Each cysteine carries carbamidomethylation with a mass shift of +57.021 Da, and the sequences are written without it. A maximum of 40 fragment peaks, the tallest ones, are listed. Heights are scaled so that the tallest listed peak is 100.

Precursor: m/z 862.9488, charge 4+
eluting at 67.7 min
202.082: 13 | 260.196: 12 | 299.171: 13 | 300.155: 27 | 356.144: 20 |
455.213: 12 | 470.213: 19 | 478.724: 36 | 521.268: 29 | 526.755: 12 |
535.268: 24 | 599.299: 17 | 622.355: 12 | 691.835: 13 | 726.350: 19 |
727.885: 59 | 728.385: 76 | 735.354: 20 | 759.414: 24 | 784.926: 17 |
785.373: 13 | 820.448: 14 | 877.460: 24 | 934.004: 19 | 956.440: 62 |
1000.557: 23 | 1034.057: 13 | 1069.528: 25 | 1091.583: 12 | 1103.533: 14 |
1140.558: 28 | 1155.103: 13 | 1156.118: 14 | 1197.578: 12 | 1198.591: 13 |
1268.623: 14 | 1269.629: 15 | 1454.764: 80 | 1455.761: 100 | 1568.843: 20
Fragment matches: y2 (260.196), y5 (622.355), y6 (759.414), y8 (1000.557), y12 (1454.764), y12(2+) (727.885), y15(2+) (877.460), y16(2+) (934.004), y18(2+) (1034.057), y21(2+) (1155.103), b7 (785.373), b9 (956.440), b9(2+) (478.724), b10 (1069.528), b10(2+) (535.268), b11 (1140.558), b12 (1197.578), b12(2+) (599.299), b13 (1268.623), b14(2+) (691.835), b15(2+) (735.354), b9-NH3(2+) (470.213), b10-NH3(2+) (526.755), b15-H2O(2+) (726.350), internal NS (202.082), internal NLA (299.171), internal LN[Deamidated]A (300.155), internal PEE (356.144), internal PEEV (455.213), y12(2+) isotope (728.385), b12 isotope (1198.591), b13 isotope (1269.629), y12 isotope (1455.761)
Leading candidate: TN[Deamidated]DRPSIGNLAGANSLLN[Deamidated]ALPEEVIQHTFNLK (70%) or TNDRPSIGN[Deamidated]LAGANSLLN[Deamidated]ALPEEVIQHTFNLK (10%)
Localization is not certain.

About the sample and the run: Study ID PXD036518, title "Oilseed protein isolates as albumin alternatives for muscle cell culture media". The study tests bulk oilseed protein isolates from rapeseed, cottonseed and soybean as cheap replacements for recombinant albumin in serum-free media for bovine muscle stem cells. The isolates were characterized by shotgun proteomics to relate their protein composition to their function in culture. Sample details: organism: Glycine max; material: soybean protein isolate; extract: alkaline extraction, acid precipitation, soluble at pH 7.2, ultrafiltration 3 kDa. The digestion used trypsin. Fragmentation: HCD; instrument: Orbitrap Exploris 480.